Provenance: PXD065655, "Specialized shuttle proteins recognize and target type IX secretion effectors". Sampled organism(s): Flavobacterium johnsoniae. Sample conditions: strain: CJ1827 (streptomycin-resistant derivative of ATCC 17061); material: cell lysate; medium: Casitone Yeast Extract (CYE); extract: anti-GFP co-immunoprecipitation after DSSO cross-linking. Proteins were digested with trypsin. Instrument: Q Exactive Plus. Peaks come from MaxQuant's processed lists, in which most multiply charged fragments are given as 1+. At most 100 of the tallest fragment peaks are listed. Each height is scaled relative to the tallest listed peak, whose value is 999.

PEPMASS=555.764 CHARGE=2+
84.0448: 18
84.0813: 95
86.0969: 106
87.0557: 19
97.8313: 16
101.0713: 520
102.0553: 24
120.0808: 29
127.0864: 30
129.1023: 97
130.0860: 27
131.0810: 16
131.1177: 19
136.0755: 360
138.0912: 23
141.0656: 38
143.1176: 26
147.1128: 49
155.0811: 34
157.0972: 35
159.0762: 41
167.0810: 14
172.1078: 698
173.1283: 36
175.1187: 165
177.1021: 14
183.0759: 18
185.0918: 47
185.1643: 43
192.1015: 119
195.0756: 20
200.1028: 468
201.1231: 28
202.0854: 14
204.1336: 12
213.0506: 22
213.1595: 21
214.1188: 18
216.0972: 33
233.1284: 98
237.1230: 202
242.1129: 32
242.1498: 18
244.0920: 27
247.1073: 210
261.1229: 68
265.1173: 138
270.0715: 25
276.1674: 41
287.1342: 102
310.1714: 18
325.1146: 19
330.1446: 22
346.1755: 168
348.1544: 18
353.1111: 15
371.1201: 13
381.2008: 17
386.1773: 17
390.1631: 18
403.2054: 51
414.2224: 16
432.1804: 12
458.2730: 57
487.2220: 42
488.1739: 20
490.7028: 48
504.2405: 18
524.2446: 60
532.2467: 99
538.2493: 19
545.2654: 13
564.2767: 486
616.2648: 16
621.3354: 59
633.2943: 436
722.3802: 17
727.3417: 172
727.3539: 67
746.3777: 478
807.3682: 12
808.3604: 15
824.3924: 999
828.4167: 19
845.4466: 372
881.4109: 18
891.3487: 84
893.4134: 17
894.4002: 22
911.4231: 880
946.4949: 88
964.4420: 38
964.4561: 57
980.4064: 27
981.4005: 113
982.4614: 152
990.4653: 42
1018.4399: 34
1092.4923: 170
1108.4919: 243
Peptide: (cam)-AASPYPYER
Match confidence: leaning
Precursor neutral mass: 1109.513 Da
Peak assignments: 84.0448 imm(E-H2O), 101.0713 a1, 102.0553 imm(E), 131.0810 internal AS-CO, 136.0755 imm(Y), 141.0656 internal AS-H2O, 157.0972 internal SP-CO, 159.0762 internal AS, 167.0810 internal SP-H2O, 172.1078 a2, 175.1187 y1, 185.0918 internal SP, 200.1028 b2, 233.1284 internal PY-CO, 261.1229 internal PY, 287.1342 b3, 330.1446 internal SPY-H2O, 348.1544 internal SPY, 390.1631 internal PYE, 564.2767 y4, 727.3417 y5, 807.3682 b7, 824.3924 y6, 893.4134 y7-H2O, 894.4002 y7-NH3, 911.4231 y7, 964.4561 y8-H2O, 982.4614 y8